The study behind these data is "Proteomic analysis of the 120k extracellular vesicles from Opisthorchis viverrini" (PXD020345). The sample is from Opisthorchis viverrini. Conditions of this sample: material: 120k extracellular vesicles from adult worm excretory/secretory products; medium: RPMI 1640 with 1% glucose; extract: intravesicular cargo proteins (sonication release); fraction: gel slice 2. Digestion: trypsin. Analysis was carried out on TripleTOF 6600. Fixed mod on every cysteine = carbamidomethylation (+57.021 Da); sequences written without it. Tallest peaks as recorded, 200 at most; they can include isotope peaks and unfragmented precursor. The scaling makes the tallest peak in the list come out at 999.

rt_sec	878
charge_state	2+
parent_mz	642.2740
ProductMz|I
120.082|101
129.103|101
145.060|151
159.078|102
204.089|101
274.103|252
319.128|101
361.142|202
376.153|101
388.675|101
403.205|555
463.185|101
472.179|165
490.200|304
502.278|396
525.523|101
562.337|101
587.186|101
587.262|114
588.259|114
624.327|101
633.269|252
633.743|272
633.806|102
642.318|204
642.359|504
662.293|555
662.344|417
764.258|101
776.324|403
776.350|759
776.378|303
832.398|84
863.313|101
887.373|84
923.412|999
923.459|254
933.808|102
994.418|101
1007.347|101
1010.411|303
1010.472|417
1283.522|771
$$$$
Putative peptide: SGESFNCVNNR
Estimated confidence: very high
Runners-up: none
PTMs: only the fixed ones
Formula: C50H78N18O20S
Calculated mass: 1282.5360 Da
Mass error: -2.0 ppm
Intensity explained: 52%
Ions assigned: y3 403.205 | y4 502.278 | y5 662.293 | y6 776.350 | y6++ 388.675 | y7 923.412 | y8 1010.472 | b2 145.060 | b3 274.103 | b4 361.142 | b5-H2O 490.200 | b7-H2O 764.258 | b8-H2O 863.313 | precursor-H2O++ 633.269 | precursor-NH3++ 633.743 | imm(F) 120.082